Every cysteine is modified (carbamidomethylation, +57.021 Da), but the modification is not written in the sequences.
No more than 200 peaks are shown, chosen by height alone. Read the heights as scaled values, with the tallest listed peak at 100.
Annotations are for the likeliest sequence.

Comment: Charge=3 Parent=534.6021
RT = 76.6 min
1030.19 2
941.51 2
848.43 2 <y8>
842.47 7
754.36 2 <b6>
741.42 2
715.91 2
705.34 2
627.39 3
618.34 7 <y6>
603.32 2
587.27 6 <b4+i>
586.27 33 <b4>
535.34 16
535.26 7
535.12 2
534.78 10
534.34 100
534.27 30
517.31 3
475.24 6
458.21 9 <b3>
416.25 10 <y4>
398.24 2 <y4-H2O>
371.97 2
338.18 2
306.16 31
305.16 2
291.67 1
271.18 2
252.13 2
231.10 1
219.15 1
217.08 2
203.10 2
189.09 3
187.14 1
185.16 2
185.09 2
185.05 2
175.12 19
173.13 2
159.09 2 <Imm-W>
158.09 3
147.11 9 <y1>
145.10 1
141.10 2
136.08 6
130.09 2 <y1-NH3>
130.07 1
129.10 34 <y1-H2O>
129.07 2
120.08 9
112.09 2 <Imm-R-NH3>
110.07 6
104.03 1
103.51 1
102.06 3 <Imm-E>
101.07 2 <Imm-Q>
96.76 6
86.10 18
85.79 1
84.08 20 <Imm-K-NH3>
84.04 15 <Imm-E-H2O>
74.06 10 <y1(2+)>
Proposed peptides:
1. RWDQPATETTPTAK, probable
Modified residues: none; Monoisotopic mass: 1600.7845 Da; Error: -0.0 ppm; Bonds covered: 6 of 13; Protein: Splicing factor 3B subunit 1 (TRIADDRAFT_54034, B3RQX5); Residues: 188-201; Precursor neutral mass: 1600.784 Da; Residues the ladder does not order: R1-D3, P5-A6, T7-E8, P11-A13

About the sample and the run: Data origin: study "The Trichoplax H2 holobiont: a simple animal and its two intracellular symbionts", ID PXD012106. The sample comes from Trichoplax sp. H2. Digest: trypsin. The instrument in this experiment was Q Exactive; ions were fragmented by HCD.